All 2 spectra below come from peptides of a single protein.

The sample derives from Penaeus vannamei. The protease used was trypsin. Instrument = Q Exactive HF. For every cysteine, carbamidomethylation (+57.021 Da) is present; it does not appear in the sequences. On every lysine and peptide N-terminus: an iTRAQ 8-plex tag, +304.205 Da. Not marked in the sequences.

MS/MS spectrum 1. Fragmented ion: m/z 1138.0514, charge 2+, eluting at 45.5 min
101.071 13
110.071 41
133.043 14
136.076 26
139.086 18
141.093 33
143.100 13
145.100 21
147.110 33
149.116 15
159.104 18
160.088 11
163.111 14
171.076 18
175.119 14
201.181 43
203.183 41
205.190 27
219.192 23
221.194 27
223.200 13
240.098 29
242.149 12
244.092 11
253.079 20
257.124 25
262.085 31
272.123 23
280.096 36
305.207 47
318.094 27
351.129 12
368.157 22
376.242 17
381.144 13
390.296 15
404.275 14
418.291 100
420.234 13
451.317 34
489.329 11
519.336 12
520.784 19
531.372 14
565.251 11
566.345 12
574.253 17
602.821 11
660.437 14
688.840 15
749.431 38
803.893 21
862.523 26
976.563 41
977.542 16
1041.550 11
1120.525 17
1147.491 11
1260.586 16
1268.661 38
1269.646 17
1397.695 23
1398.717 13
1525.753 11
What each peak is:
y2	280.096
y3	381.144
b1	418.291
b2	519.336
b4	749.431
b5	862.523
b6	976.563
b8	1268.661
b9	1397.695
b10	1525.753
y2-H2O	262.085
a1	390.296
immonium Q	101.071
immonium C(cam)	133.043
immonium Y	136.076
Leading candidate: LTTELNYEEQQQLTCT - 0.99

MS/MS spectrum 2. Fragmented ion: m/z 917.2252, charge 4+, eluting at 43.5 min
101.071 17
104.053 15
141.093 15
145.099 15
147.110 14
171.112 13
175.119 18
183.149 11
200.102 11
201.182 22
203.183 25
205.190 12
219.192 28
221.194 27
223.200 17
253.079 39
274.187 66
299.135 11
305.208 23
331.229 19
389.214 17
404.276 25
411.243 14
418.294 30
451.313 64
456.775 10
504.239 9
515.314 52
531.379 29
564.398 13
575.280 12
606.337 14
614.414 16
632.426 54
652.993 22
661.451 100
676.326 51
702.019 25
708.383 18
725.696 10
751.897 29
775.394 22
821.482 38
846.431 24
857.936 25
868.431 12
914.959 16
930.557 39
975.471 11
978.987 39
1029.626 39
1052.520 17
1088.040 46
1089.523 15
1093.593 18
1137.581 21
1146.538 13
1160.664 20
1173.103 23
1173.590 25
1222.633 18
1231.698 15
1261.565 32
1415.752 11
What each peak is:
y1	451.313
y2	564.398
y3	661.451
y3++	331.229
y4	821.482
y4++	411.243
y7	1093.593
y8	1222.633
b1	404.276
b3	606.337
b5	868.431
b7	1415.752
b7++	708.383
b8++	751.897
b10++	857.936
b11++	914.959
b12++	978.987
b13++	1052.520
b14++	1088.040
b15++	1137.581
y2-NH3++	274.187
internal AV	171.112
internal FAVA	389.214
immonium Q	101.071
Leading candidate: VSDFDKDSPN[Deamidated]NQFAVAVEGSQCPLK - 0.85; else VSDFDKDSPNN[Deamidated]QFAVAVEGSQCPLK - 0.10
Same sequence; the site is what is uncertain.

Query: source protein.
Cadherin domain-containing protein (C7M84_013426, A0A423SW38).

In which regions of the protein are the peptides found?
VSDFDKDSPNNQFAVAVEGSQCPLK (169-193), LTTELNYEEQQQLTCT (213-228).

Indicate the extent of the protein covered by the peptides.
41 of the 849 residues, or 5%.